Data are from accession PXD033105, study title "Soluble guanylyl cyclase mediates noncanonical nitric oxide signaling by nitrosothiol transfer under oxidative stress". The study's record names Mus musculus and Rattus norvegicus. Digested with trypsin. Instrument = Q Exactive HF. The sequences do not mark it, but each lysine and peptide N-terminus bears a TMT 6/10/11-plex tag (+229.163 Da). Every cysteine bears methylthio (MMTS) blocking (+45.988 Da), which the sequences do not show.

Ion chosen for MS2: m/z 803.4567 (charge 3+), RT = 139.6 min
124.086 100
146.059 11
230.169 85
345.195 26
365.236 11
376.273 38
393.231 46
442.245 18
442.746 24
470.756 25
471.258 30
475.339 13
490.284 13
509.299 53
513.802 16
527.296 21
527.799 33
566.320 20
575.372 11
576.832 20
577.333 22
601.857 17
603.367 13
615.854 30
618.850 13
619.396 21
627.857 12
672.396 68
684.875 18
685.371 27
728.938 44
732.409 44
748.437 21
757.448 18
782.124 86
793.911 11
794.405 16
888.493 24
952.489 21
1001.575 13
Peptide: DIKSDNVLLGM(+15.99)EGSVK, probability 0.99
PTMs: oxidation on M11 | Formula: C96[13C]12H185N22[15N]3O33S | Calculated mass: 2407.3601 Da | Mass error: -4.9 ppm | Matched intensity: 50% | Cleavages seen: 11 of 15 | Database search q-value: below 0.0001
Matched peaks: 230.169 = intact tag, 345.195 = b1, 376.273 = y1, 475.339 = y2, 509.299 = b5++, 566.320 = b6++, 615.854 = b7++, 619.396 = y4, 672.396 = b8++, 728.938 = b9++, 748.437 = y5, 757.448 = b10++, 782.124 = precursor-CH4SO+++, 888.493 = y7-CH4SO, 952.489 = y7, 1001.575 = y8-CH4SO